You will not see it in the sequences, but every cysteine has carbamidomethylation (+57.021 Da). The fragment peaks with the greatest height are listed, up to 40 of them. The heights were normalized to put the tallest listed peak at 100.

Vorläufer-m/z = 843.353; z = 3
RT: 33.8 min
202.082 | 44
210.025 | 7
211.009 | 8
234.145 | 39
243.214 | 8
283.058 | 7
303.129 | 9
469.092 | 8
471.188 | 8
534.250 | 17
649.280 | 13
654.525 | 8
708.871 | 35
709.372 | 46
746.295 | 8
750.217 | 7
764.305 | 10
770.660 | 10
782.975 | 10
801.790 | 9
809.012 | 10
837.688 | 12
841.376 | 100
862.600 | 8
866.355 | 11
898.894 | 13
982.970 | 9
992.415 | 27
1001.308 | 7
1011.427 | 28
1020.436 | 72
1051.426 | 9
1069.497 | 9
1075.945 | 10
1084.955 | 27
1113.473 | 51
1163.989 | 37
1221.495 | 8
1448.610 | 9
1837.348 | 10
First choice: SNTGEGGEDPERFTWTN(deam)DQGDSK (98%)
Mods: deamidation on N17
Molecular formula: C103H150N30O45
Calculated mass: 2527.0371 Da
From protein: Ferredoxin-dependent glutamate synthase 1 (gltB, P55037)
Position in protein: 929-951
Measured neutral mass: 2527.037 Da
Order taken from the database: S1-N2, G6-E8, P10-T14, W15-T16, Q19-D21, S22-K23
Fragment ions:
841.376,y14++
1020.436,y18++
1113.473,y20++
202.082,b2
234.145,y2
1163.989,y21++
1011.427,y18-H2O++
1084.955,y19++
534.250,y5
649.280,y6
898.894,y15++
837.688,precursor-NH3+++
764.305,y7
1075.945,y19-H2O++
1051.426,y9
303.129,b3
471.188,b5-H2O
746.295,y7-H2O

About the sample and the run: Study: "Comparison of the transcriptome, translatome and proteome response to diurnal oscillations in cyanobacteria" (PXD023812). Sample origin: Synechocystis sp. PCC 6803 substr. GT-I. Conditions of this sample: strain: PCC 6803 substrain GT-I; material: cells; medium: BG-11; setting: turbidostat photobioreactor, artificial day-night light regime, 7% CO2. Protein cleavage by trypsin. Data were collected with HCD fragmentation on Q Exactive HF.